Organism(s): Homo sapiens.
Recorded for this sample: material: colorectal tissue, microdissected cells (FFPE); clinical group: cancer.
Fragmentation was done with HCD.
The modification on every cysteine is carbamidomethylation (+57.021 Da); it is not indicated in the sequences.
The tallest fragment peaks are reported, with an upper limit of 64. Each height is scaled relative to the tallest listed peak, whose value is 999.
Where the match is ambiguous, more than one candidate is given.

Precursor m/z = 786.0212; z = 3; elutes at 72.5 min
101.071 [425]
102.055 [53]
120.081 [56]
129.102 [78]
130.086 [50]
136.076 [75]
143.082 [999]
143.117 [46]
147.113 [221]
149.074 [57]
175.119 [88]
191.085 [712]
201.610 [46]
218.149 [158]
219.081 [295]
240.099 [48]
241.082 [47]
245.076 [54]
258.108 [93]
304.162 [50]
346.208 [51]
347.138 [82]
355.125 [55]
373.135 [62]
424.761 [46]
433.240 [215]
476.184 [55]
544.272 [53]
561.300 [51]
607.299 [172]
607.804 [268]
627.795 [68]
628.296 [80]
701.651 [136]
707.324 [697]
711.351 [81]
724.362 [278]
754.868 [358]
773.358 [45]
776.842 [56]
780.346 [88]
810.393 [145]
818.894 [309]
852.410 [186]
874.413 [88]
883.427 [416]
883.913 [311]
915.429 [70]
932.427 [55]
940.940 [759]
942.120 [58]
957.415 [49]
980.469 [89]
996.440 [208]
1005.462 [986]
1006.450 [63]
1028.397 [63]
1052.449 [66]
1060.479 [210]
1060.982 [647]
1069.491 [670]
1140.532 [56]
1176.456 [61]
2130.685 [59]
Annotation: 147.113: y1; 218.149: y2; 346.208: y3; 433.240: y4; 561.300: y5; 724.362: y6; 980.469: y8; 754.868: y13^2; 883.427: y15^2; 940.940: y16^2; 1005.462: y17^2; 1069.491: y18^2; 219.081: b2; 347.138: b3; 476.184: b4; 129.102: y1-H2O; 130.086: y1-NH3; 544.272: y5-NH3; 810.393: y14-NH3^2; 874.413: y15-H2O^2; 932.427: y16-NH3^2; 1060.479: y18-H2O^2; 1060.982: y18-NH3^2; 191.085: a2; 780.346: p-NH3^3; 240.099: internal-QE-H2O; 245.076: internal-ED; 258.108: internal-QE; 355.125: internal-QED-H2O; 373.135: internal-QED; 101.071: Imm-Q; 102.055: Imm-E; 136.076: Imm-Y
First choice: SMQEDEQSGRDLQQYQSQAK (prob. 99%)
Mods: none
Formula: C94H150N30O39S
Monoisotopic mass: 2355.0397 Da
Matched intensity: 63%
Backbone bonds with an ion: 12 of 19
Source protein: Vesicle-trafficking protein SEC22b (SEC22B, O75396)
Taxon: Homo sapiens